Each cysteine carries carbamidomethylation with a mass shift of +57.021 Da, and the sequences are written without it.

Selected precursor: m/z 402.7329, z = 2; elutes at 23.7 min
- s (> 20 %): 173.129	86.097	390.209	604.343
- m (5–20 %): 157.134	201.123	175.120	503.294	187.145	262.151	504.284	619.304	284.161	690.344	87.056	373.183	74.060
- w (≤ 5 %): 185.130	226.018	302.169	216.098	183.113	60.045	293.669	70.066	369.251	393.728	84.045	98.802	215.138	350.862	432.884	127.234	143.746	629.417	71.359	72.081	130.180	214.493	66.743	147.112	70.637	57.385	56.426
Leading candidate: SLTISQR (high, 90%)
Modifications: none | Formula: C33H61N11O12 | Monoisotopic mass: 803.4501 Da | Bond coverage: 4 of 6 | Observed mass: 803.451 Da | Stretches of unproven order: S1-L2, S5-Q6
Ion assignments:
175.120 y1
390.209 y3
503.294 y4
604.343 y5
201.123 b2
302.169 b3
373.183 y3-NH3
293.669 y5-H2O++
183.113 b2-H2O
284.161 b3-H2O
60.045 a1
173.129 a2
393.728 p-H2O++
187.145 int LT-CO
215.138 int LT
216.098 int SQ
74.060 imm T
84.045 imm Q-NH3
86.097 imm L/I

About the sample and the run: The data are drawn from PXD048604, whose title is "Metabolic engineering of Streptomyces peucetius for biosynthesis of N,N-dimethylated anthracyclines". The sample material stems from Streptomyces peucetius subsp. caesius. Protease for the digest: trypsin. Setup: Q Exactive HF, HCD.